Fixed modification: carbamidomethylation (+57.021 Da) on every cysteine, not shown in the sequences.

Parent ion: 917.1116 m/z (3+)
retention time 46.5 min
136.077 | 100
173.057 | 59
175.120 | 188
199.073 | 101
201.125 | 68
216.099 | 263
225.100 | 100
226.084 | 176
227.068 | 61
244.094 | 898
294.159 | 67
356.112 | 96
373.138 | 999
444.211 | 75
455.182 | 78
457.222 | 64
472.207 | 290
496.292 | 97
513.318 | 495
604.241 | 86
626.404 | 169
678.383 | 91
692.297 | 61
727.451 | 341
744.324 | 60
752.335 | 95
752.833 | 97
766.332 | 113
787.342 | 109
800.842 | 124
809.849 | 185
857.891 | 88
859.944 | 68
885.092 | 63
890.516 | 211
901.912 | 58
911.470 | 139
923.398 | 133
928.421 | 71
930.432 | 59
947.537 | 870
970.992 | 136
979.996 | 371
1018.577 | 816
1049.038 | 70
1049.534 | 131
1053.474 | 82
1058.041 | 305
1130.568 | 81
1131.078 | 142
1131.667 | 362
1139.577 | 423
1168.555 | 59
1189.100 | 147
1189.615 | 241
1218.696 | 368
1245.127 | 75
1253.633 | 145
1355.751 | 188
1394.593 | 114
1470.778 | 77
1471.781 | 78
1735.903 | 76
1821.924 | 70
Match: NEEVYGVHSTYDHSLAGYTLPLQR
Chance of being right: 99%
Elemental formula: C122H181N33O40
Calculated monoisotopic mass: 2748.3144 Da
Matched intensity: 89%
Bond coverage: 18 of 23
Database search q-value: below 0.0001
Protein: Ataxin-2-like protein (LOC113495904, A0A7E5VQT9)
Position in protein: 186-209
Observed mass: 2748.313 Da
Fragment assignments: b3 373.14, b2 244.09, y8 947.54, y9 1018.58, y4 513.32, y20^2 1139.58, y17^2 980.00, y11 1218.70, y10 1131.67, y6 727.45, y19^2 1058.04, b4 472.21, a2 216.10, y7 890.52, y1 175.12, y12 1355.75, b14^2 809.85, b2-18 226.08, y5 626.40, y21^2 1189.10, y22^2 1253.63, y20-18^2 isotope 1131.08, y16^2 911.47, y17-18^2 970.99, y19-17^2 1049.53, b14-18^2 800.84, b12 1394.59, b13^2 766.33, int(HS) 225.10, immonium Y 136.08, y4-17 496.29, b3-17 356.11, y12^2 678.38, b19-18^2 1053.47, y20-18^2 1130.57, y13 isotope 1471.78, b4-17 455.18, y13 1470.78, a4 444.21, y22-17^2 1245.13, b8 928.42, y19-18^2 1049.04, y16 1821.92, int(SL) 201.13, int(GVH) 294.16, int(YGVH) 457.22, b6 692.30, b2-17 227.07, b16^2 901.91

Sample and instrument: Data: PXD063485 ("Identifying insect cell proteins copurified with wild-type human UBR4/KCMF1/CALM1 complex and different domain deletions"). Biological source: Trichoplusia ni. Conditions of this sample: strain: High Five cells; material: purified recombinant human UBR4/KCMF1/CALM1 complex with copurified insect proteins; extract: HisTrap affinity and size-exclusion purification. The protein sample was treated with trypsin for digestion. Note that the data were acquired on Orbitrap Exploris 480 with HCD fragmentation.